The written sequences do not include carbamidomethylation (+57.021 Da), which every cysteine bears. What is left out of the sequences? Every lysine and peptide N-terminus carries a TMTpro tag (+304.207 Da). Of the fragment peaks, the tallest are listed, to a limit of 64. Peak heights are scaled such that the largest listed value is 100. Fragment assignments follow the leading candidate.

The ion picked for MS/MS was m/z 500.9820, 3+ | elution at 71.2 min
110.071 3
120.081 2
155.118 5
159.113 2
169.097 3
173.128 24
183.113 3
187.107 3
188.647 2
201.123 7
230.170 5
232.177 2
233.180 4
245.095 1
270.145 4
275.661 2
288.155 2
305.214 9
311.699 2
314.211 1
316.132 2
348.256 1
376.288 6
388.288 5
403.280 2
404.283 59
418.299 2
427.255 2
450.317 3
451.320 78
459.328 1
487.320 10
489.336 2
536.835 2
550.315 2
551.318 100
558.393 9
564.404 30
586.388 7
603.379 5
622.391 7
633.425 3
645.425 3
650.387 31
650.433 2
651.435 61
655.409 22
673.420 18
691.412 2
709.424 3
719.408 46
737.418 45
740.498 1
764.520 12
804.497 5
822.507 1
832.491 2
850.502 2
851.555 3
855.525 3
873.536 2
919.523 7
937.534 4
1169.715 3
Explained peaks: y1 +K at 451.320, y2 +L at 564.404, y3 +S at 651.435, y4 +I at 764.520, y5 +S at 851.555, b1 +V at 404.283, b2 +M[Oxidation] at 551.318, b3 +V at 650.387, b4 +S at 737.418, b5 +I at 850.502, b6 +S at 937.534, y3-H2O at 633.425, b2-CH4SO at 487.320, b3-CH4SO at 586.388, b4-CH4SO at 673.420, b4-H2O at 719.408, b5-H2O at 832.491, b6-CH4SO at 873.536, b6-H2O at 919.523, a1 at 376.288, a3 at 622.391, a4 at 709.424, a5 at 822.507, internal VS-CO at 159.113, internal VS-H2O at 169.097, internal SI-CO at 173.128, internal SI-H2O at 183.113, internal VS at 187.107, internal SI at 201.123, internal SIS-H2O at 270.145, internal SIS at 288.155, intact tag at 305.214
Best hit: VM[Oxidation]VSISLK
Confidence: almost certain
Precursor error: -0.0 ppm
Intensity explained: 85%
Bonds covered: 7 of 7
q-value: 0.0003
Observed mass: 1499.924 Da
Order taken from the database: none

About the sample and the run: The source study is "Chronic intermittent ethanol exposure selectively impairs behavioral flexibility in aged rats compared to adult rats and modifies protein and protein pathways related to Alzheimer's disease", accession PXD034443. This sample is of Rattus norvegicus origin. Experimental condition: material: hippocampus; time: aged (70 weeks old at start); tmt mix: ethanol gavage and water gavage rats; fraction: 18. The peptides result from digestion with trypsin. Data were collected on Q Exactive HF.